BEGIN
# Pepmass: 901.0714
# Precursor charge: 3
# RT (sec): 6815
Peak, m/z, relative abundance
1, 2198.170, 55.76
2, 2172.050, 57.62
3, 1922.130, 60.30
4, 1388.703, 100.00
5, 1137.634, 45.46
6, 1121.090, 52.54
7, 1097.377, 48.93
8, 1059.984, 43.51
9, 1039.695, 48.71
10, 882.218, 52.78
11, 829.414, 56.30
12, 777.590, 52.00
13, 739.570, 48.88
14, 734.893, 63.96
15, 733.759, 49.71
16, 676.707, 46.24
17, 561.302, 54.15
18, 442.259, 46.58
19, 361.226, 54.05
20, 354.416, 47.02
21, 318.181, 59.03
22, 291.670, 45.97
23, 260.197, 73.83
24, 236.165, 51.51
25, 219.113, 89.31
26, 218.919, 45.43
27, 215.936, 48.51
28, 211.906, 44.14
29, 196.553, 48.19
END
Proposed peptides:
- AVFAMDDMTESDPTETEAAKWDLK (prob. 0.60)
- something unlisted (prob. 0.40)
Peak labels:
- y(2), 260.197
- y(4), 561.302
- y(12), 1388.703
- b(3), 318.181

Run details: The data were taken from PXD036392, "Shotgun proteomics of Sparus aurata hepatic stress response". The origin of the sample is Sparus aurata. The proteins had been digested by trypsin. The peptides were measured on Q Exactive.